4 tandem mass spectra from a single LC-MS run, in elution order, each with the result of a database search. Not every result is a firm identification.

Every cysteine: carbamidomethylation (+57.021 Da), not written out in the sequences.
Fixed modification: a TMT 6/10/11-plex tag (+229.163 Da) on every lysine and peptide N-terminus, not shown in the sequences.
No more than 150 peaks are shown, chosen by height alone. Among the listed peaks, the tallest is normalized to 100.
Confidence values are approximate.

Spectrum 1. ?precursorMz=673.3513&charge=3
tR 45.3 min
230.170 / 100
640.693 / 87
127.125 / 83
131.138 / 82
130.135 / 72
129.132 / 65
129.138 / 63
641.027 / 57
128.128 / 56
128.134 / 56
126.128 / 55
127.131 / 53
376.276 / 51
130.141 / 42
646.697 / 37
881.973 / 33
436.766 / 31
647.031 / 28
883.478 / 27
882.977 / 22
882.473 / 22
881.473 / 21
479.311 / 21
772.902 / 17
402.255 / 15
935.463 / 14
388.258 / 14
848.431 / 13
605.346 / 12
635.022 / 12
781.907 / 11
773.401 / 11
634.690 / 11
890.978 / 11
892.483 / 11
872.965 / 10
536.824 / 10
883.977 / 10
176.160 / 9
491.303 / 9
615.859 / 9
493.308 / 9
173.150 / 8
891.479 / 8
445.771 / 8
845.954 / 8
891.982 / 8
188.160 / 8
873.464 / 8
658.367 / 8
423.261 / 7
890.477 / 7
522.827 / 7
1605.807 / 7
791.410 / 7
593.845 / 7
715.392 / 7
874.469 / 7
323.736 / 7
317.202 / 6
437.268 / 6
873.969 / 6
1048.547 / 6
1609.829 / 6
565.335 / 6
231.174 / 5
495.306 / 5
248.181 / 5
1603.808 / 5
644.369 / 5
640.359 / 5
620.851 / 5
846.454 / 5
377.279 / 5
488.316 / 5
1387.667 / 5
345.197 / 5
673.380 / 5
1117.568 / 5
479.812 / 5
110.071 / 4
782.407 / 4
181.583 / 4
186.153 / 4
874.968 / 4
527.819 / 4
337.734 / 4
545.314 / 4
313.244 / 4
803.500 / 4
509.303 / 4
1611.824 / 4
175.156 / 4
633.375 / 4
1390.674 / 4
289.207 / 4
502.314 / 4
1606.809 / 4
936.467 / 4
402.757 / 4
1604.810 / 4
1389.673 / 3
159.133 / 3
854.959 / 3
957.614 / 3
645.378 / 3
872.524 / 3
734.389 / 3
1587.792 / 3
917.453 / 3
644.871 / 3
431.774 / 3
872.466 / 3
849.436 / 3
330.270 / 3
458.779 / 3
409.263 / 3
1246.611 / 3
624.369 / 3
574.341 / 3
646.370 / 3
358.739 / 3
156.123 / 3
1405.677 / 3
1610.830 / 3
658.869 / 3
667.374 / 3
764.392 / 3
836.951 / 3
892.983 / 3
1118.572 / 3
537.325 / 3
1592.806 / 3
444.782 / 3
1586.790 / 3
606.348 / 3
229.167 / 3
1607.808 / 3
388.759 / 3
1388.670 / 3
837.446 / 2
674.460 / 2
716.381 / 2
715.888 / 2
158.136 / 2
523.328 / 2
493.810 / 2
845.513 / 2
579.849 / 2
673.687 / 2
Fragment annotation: 126.13 (reporter ion), 127.13 (reporter ion), 127.13 (reporter ion), 128.13 (reporter ion), 128.13 (reporter ion), 129.13 (reporter ion), 129.14 (reporter ion), 130.14 (reporter ion), 130.14 (reporter ion), 131.14 (reporter ion), 230.17 (cleaved tag), 231.17 (cleaved tag M+1), 289.21 (a1), 317.20 (b1), 337.73 (b2(2+)), 376.28 (y1), 377.28 (y1 M+1), 402.26 (b3(2+)), 402.76 (b3(2+) M+1), 436.77 (b4-H3PO4(2+)), 437.27 (b4-H3PO4(2+) M+1), 491.30 (y2), 493.31 (b5-H3PO4(2+)), 493.81 (b5-H3PO4(2+) M+1), 536.82 (b6-H3PO4(2+)), 537.33 (b6-H3PO4(2+) M+1), 565.34 (b7-H3PO4(2+)), 593.85 (b8-H3PO4(2+)), 605.35 (y3), 606.35 (y3 M+1), 640.69 (precursor-H3PO4(3+)), 641.03 (precursor-H3PO4(3+) M+1), 658.37 (b9-H3PO4(2+)), 658.87 (b9-H3PO4(2+) M+1), 715.39 (b10-H3PO4(2+)), 715.89 (b10-H3PO4(2+) M+1), 716.38 (y4-H2O), 734.39 (y4), 772.90 (b11-H3PO4(2+)), 773.40 (b11-H3PO4(2+) M+1), 791.41 (y5), 803.50 (b3), 848.43 (y6), 849.44 (y6 M+1), 872.52 (b4-H3PO4), 917.45 (y7-H2O), 935.46 (y7), 936.47 (y7 M+1), 1048.55 (y8), 1117.57 (y9-H3PO4), 1118.57 (y9-H3PO4 M+1), 1246.61 (y10-H3PO4)
Assignment: SKES(+79.97)LSGGENDK
How sure: confident
Explained intensity: 64%

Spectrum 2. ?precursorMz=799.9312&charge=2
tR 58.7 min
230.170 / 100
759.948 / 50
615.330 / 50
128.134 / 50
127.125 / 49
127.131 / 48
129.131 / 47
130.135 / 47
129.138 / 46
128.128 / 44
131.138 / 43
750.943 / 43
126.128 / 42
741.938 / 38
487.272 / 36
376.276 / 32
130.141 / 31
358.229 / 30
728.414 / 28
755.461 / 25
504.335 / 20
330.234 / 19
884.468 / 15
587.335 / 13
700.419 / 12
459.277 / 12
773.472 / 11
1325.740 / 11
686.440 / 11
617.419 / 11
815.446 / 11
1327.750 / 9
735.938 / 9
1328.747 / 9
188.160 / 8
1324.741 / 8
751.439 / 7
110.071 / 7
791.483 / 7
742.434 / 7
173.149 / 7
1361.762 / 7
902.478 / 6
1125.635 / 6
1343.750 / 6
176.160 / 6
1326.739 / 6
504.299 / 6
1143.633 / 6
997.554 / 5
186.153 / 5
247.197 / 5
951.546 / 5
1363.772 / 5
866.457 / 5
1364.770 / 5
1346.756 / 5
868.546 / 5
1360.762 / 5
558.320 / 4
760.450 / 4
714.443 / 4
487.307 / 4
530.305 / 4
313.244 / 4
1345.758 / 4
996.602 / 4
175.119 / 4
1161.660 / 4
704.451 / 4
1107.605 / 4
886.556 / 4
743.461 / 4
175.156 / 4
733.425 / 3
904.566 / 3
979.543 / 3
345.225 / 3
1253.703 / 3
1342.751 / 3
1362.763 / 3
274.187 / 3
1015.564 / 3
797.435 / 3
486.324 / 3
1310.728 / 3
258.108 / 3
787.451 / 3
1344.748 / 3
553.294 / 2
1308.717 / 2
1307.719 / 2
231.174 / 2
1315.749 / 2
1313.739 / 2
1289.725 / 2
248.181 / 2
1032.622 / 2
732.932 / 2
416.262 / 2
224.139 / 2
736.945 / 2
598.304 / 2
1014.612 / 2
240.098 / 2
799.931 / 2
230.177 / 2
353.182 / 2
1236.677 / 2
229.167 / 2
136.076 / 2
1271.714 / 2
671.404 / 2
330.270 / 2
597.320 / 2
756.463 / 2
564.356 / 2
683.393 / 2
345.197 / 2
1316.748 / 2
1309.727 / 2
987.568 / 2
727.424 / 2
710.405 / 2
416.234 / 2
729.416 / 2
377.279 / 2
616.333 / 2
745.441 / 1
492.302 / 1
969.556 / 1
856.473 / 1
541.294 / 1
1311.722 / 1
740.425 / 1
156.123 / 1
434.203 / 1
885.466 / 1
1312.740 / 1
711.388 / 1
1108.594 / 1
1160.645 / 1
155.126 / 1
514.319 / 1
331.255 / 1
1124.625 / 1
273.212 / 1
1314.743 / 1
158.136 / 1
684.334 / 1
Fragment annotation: 126.13 (reporter ion), 127.13 (reporter ion), 127.13 (reporter ion), 128.13 (reporter ion), 128.13 (reporter ion), 129.13 (reporter ion), 129.14 (reporter ion), 130.14 (reporter ion), 130.14 (reporter ion), 131.14 (reporter ion), 230.17 (cleaved tag), 231.17 (cleaved tag M+1), 240.10 (internal-EQ-H2O), 258.11 (internal-EQ), 330.23 (a1), 358.23 (b1), 376.28 (y1), 377.28 (y1 M+1), 459.28 (a2), 486.32 (y2-H2O), 487.27 (b2), 487.31 (y2-NH3), 504.34 (y2), 587.34 (a3), 597.32 (b3-H2O), 598.30 (b3-NH3), 615.33 (b3), 616.33 (b3 M+1), 617.42 (y3), 686.44 (y4-H3PO4), 700.42 (a4), 710.41 (b4-H2O), 711.39 (b4-NH3), 728.41 (b4), 729.42 (b4 M+1), 750.94 (precursor-H3PO4(2+)), 751.44 (precursor-H3PO4(2+) M+1), 773.47 (y5-H3PO4), 787.45 (a5), 797.44 (b5-H2O), 799.93 (precursor(2+)), 815.45 (b5), 884.47 (b6-H3PO4), 885.47 (b6-H3PO4 M+1), 886.56 (y6-H3PO4), 997.55 (b7-H3PO4), 1014.61 (y7-H3PO4)
Assignment: QEQLSS(+79.97)IQK
How sure: fairly confident
Close rivals: QEQLS(+79.97)SIQK (doubtful)
Localization is not certain.
Explained intensity: 68%
Protein: At4g15545-like C-terminal domain-containing protein (PF3D7_0914400, Q8I308)

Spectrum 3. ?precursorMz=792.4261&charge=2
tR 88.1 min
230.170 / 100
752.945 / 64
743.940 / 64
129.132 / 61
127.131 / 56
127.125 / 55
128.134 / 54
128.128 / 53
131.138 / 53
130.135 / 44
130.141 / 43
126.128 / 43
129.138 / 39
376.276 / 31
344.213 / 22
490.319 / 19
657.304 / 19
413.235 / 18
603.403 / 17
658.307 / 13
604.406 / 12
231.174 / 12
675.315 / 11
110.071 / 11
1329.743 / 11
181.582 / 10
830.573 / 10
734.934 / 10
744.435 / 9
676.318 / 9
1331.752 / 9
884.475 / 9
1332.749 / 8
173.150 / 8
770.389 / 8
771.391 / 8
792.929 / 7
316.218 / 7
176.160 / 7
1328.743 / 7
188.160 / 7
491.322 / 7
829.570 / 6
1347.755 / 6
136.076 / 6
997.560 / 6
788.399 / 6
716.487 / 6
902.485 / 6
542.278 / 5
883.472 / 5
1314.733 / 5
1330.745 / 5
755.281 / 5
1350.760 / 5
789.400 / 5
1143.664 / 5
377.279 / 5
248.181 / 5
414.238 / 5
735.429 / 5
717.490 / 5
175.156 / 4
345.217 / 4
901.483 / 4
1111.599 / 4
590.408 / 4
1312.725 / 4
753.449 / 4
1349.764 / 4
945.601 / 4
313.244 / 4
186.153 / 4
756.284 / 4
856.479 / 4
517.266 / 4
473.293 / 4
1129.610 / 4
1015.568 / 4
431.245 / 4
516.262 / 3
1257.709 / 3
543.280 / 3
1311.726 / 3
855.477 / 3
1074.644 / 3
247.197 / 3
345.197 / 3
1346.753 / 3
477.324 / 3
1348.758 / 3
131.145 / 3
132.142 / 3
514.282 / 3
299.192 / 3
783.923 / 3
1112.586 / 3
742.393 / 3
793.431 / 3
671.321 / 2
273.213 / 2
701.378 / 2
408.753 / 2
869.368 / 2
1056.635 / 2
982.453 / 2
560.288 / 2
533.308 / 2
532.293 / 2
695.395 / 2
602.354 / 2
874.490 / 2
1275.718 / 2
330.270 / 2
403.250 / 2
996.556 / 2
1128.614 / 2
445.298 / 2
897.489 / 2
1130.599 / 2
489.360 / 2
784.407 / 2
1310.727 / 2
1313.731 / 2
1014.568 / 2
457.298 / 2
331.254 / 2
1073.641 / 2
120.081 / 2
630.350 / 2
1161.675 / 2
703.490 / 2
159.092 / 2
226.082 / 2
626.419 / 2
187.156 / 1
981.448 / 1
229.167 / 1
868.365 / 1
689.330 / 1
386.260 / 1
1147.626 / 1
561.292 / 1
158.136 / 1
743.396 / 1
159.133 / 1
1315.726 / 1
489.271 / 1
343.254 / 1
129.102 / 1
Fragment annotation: 126.13 (reporter ion), 127.13 (reporter ion), 127.13 (reporter ion), 128.13 (reporter ion), 128.13 (reporter ion), 129.13 (reporter ion), 129.14 (reporter ion), 130.14 (reporter ion), 130.14 (reporter ion), 131.14 (reporter ion), 131.15 (reporter ion), 132.14 (reporter ion M+1), 230.17 (cleaved tag), 231.17 (cleaved tag M+1), 316.22 (a1), 344.21 (b1), 345.22 (b1 M+1), 376.28 (y1), 377.28 (y1 M+1), 413.24 (b2-H3PO4), 414.24 (b2-H3PO4 M+1), 473.29 (y2-NH3), 490.32 (y2), 491.32 (y2 M+1), 542.28 (b3-H3PO4), 543.28 (b3-H3PO4 M+1), 603.40 (y3), 604.41 (y3 M+1), 657.30 (b4-H3PO4), 658.31 (b4-H3PO4 M+1), 716.49 (y4), 717.49 (y4 M+1), 755.28 (b4), 756.28 (b4 M+1), 770.39 (b5-H3PO4), 771.39 (b5-H3PO4 M+1), 829.57 (y5), 868.37 (b5), 883.47 (b6-H3PO4), 981.45 (b6), 996.56 (b7-H3PO4), 1073.64 (y7)
Assignment: NS(+79.97)EDLILNK
How sure: confident
Explained intensity: 62%
Protein: Polyadenylate-binding protein-interacting protein 1, putative (PF3D7_1107300, Q8IIS9)

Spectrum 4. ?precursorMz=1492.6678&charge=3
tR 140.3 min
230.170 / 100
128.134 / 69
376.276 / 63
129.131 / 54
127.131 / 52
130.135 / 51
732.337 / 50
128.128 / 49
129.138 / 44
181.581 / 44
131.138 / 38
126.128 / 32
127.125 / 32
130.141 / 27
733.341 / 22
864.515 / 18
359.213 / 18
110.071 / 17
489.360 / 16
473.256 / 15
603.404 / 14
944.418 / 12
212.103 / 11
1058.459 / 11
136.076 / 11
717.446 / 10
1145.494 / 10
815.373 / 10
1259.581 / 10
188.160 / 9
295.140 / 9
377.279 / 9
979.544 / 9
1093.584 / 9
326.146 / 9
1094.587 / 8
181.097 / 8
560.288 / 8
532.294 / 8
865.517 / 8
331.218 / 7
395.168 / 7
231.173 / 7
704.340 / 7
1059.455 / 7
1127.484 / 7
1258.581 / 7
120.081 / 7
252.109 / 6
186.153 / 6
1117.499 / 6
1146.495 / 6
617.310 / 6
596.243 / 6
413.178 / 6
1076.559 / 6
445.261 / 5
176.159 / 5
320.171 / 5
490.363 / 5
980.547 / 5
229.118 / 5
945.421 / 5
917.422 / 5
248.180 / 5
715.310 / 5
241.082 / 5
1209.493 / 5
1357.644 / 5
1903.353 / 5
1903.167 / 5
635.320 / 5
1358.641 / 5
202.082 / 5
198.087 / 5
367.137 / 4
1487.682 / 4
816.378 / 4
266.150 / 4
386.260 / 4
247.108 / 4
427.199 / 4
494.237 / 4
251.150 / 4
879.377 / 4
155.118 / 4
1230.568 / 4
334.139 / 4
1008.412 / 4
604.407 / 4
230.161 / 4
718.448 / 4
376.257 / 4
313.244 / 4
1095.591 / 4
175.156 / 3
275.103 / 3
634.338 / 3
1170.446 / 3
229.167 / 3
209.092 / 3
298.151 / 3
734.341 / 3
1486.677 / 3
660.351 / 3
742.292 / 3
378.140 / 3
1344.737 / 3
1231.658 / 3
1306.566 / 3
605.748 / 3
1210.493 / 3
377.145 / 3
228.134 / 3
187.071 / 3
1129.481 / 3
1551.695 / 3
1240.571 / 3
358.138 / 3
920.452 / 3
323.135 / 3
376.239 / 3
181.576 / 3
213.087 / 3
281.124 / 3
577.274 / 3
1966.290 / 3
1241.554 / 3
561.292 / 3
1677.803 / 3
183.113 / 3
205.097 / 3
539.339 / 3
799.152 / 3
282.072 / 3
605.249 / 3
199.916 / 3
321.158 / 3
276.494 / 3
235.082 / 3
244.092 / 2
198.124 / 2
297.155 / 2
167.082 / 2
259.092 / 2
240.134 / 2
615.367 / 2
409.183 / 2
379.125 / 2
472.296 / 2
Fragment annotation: 110.07 (Imm-H), 120.08 (Imm-F), 126.13 (reporter ion), 127.13 (reporter ion), 127.13 (reporter ion), 128.13 (reporter ion), 128.13 (reporter ion), 129.13 (reporter ion), 129.14 (reporter ion), 130.14 (reporter ion), 130.14 (reporter ion), 131.14 (reporter ion), 136.08 (Imm-Y), 230.17 (cleaved tag), 231.17 (cleaved tag M+1), 326.15 (internal-PNN), 331.22 (a1), 334.14 (internal-FGE), 359.21 (b1), 367.14 (internal-HND), 376.28 (y1), 377.15 (internal-NDF), 377.28 (y1 M+1), 413.18 (internal-PNNS), 445.26 (a2), 473.26 (b2), 489.36 (y2), 490.36 (y2 M+1), 532.29 (a3), 560.29 (b3), 561.29 (b3 M+1), 603.40 (y3), 604.41 (y3 M+1), 617.31 (b4), 704.34 (a5), 715.31 (b5-NH3), 717.45 (y4), 718.45 (y4 M+1), 732.34 (b5), 733.34 (b5 M+1), 734.34 (b5 M+2), 815.37 (b6-CH4SO), 816.38 (b6-CH4SO M+1), 864.52 (y5), 865.52 (y5 M+1), 879.38 (b6), 944.42 (b7-CH4SO), 945.42 (b7-CH4SO M+1), 979.54 (y6), 980.55 (y6 M+1), 1008.41 (b7), 1058.46 (b8-CH4SO), 1059.46 (b8-CH4SO M+1), 1076.56 (y7-NH3), 1093.58 (y7), 1094.59 (y7 M+1), 1095.59 (y7 M+2), 1145.49 (b9-CH4SO), 1146.50 (b9-CH4SO M+1), 1209.49 (b9), 1210.49 (b9 M+1), 1258.58 (b10-CH4SO), 1259.58 (b10-CH4SO M+1), 1357.64 (b11-CH4SO), 1358.64 (b11-CH4SO M+1), 1486.68 (b12-CH4SO), 1487.68 (b12-CH4SO M+1)
Assignment: ENSGDM(+15.99)ENSLVEYT(+79.97)PNNSVFGEVQS(+79.97)IHNDFNNIK
How sure: doubtful
Close rivals: ENSGDM(+15.99)ENSLVEYT(+79.97)PNNS(+79.97)VFGEVQSIHNDFNNIK (doubtful); ENSGDM(+15.99)ENSLVEY(+79.97)TPNNSVFGEVQS(+79.97)IHNDFNNIK (doubtful); ENSGDM(+15.99)ENSLVEYTPNNS(+79.97)VFGEVQS(+79.97)IHNDFNNIK (doubtful)
Localization is not certain.

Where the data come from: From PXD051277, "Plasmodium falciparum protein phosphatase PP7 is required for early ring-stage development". The origin of the sample is Plasmodium falciparum 3D7. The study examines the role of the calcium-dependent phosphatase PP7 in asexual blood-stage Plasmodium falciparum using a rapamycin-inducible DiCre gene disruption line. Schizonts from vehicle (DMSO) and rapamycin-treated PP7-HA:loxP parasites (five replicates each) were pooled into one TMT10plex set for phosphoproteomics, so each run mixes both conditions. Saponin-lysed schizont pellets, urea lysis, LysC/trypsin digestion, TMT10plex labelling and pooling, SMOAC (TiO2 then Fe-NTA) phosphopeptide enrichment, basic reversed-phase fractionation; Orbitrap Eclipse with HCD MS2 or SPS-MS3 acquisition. Digestion of the proteins employed trypsin. Acquisition: HCD on Orbitrap Eclipse.